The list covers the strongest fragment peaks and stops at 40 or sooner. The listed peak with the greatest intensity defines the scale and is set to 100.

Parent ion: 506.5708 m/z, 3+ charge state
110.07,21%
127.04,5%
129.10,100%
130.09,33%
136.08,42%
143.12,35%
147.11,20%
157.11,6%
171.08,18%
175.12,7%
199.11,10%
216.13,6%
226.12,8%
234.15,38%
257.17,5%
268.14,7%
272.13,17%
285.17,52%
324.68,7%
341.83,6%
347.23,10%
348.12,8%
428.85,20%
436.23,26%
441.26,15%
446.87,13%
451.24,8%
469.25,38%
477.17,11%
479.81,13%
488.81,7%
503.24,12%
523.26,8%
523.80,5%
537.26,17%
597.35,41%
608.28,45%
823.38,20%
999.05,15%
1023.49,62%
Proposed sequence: RQPSKS[Phospho]DYELSK 0.98
Chemical formula: C61H101N18O25P
Calculated mass: 1516.6923 Da
Explained intensity: 55%
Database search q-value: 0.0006
Residues whose order the peaks leave open: R1-Q2, P3-S4, S6-E9
Assignments:
110.07,21% "none"
127.04,5% "none"
129.10,100% "y1-H2O"
130.09,33% "y1-NH3"
136.08,42% "imm Y"
143.12,35% "none"
147.11,20% "y1"
157.11,6% "none"
171.08,18% "none"
175.12,7% "none"
199.11,10% "none"
216.13,6% "y2-H2O"
226.12,8% "int. QP"
234.15,38% "y2"
257.17,5% "a2"
268.14,7% "b2-NH3"
272.13,17% "none"
285.17,52% "b2"
324.68,7% "none"
341.83,6% "none"
347.23,10% "y3"
348.12,8% "none"
428.85,20% "none"
436.23,26% "none"
441.26,15% "a4"
446.87,13% "none"
451.24,8% "b4-H2O"
469.25,38% "b4"
477.17,11% "none"
479.81,13% "none"
488.81,7% "none"
503.24,12% "none"
523.26,8% "none"
523.80,5% "none"
537.26,17% "b9-H3PO4^2"
597.35,41% "b5"
608.28,45% "none"
823.38,20% "y7-H3PO4"
999.05,15% "none"
1023.49,62% "none"

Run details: In terms of species, the sample is from Exaiptasia diaphana. Sample details: material: whole anemones; extract: TiO2 phosphopeptide enrichment after high pH fractionation. The proteins had been digested by trypsin. Fragment m/z values are singly charged equivalents where a charge could be assigned, and as recorded otherwise.